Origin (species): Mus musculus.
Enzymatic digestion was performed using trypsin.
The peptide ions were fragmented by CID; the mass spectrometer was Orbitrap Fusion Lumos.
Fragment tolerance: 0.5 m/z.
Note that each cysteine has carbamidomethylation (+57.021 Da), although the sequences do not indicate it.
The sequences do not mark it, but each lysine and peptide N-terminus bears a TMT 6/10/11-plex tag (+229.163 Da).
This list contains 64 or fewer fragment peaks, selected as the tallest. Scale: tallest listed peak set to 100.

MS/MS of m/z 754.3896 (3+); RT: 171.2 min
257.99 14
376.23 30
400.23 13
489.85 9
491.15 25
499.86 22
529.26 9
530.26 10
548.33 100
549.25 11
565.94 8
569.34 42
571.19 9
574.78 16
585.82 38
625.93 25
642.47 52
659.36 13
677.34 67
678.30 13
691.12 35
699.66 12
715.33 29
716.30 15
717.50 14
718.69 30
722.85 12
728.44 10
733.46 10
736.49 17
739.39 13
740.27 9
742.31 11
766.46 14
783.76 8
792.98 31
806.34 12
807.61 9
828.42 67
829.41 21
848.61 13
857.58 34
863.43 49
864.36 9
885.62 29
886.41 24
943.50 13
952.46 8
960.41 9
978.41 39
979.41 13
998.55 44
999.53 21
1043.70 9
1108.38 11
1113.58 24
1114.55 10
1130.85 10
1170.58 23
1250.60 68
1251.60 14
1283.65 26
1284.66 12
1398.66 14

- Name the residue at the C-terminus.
  Lysine, i.e. K.

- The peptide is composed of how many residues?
  Residues: 18.

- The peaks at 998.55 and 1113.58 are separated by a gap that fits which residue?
  Taking the difference yields 115.03, in agreement with aspartate (D), residue mass 115.03.

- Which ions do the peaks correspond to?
  548.33 is y3, 828.42 is b6, 677.34 is y4, 642.47 is b11²⁺, 863.43 is y6, 998.55 is b8, 978.41 is y7, 585.82 is b10²⁺, 691.12 is b12-H2O²⁺, 857.58 is b15²⁺, 792.98 is b14²⁺, 376.23 is y1, 715.33 is b5, 1283.65 is b11, 491.15 is y2, 1113.58 is b9, 1170.58 is b10, 829.41 is b6 iso1, 999.53 is b8 iso1, 574.78 is y9²⁺, 716.30 is b5 iso1, 1398.66 is b12, 678.30 is y4 iso1, 659.36 is y4-H2O, 848.61 is b15-H2O²⁺, 979.41 is y7 iso1, 943.50 is b17²⁺, 1284.66 is b11 iso1, 806.34 is y5, 549.25 is y3 iso1, 728.44 is b13²⁺, 530.26 is y3-H2O, 1114.55 is b9 iso1, 489.85 is y7²⁺, 529.26 is b3, 864.36 is y6 iso1, 960.41 is y7-H2O, 565.94 is y9-H2O²⁺

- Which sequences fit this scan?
    GELGEIGLDGLDGEEGDK (very strong)